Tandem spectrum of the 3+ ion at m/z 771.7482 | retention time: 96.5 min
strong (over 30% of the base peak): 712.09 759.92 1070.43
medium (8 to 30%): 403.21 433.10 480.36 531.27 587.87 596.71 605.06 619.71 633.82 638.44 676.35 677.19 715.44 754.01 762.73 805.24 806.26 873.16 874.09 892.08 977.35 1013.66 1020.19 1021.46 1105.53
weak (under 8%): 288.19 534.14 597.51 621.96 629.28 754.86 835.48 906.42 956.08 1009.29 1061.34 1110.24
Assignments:
mz,ion
288.19,y2
531.27,y4
873.16,y7
1020.19,y8
805.24,b5
906.42,b6
977.35,b7
1105.53,b8
596.71,b9^2
835.48,b13^2
892.08,b14^2
956.08,b15^2
1013.66,b16^2
1070.43,b17^2
587.87,b9-H2O^2
712.09,b11-H2O^2
403.21,y3 or b5^2
605.06,b3 or y10^2
Plausible peptides:
1. (+229.16)-LVYSITAQSTFNDLQDLR: almost certain, 99%
Modified residues: a TMT 6/10/11-plex tag on the N-terminus
Monoisotopic mass: 2312.2215 Da
Precursor error: +0.5 ppm
Explained intensity: 41%
Bond coverage: 12 of 17
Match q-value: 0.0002
Residues the ladder does not order: L1-I5, N12-D13

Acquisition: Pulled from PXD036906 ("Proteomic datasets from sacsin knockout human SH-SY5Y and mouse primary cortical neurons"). The sample originates from Mus musculus. The digestion used trypsin. Fragmented using CID. Fragment m/z values are accurate only to about 0.5.